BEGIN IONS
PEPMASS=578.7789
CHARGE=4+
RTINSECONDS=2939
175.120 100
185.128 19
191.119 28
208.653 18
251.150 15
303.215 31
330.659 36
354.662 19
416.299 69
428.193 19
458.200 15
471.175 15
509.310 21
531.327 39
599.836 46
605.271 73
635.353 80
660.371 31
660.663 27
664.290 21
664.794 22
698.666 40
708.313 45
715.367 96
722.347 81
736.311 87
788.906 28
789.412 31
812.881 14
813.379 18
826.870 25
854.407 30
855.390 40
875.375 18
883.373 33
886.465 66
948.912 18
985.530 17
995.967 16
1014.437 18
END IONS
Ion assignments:
  175.120 y1
  191.119 a2
  208.653 y3 2+
  303.215 y2
  416.299 y3
  458.200 int(ADRD)
  471.175 int(PEED)
  531.327 y4
  599.836 y10 2+
  605.271 b5
  635.353 y11 2+
  660.371 y5
  664.290 b11 2+
  664.794 b11 2+ isotope
  698.666 y17 3+
  708.313 a6
  715.367 y12 2+
  722.347 y18 3+
  736.311 b6
  788.906 y13 2+
  789.412 y6
  826.870 b14 2+
  855.390 a7
  883.373 b7
  886.465 y7
  948.912 b16 2+
  985.530 y8
Candidate sequences:
#1 FADRDMFC[Carbamidomethyl]AGRVPEEDLKR, very strong
PTMs: carbamidomethylation on C8
Calculated mass: 2311.0838 Da
Error: +1.2 ppm
Cleavages seen: 15 of 18

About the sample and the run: In terms of species, the sample is from Homo sapiens. Recorded for this sample: material: cultured colon cancer cells; method: Q Exactive LC-MS/MS. Fragmentation used: HCD.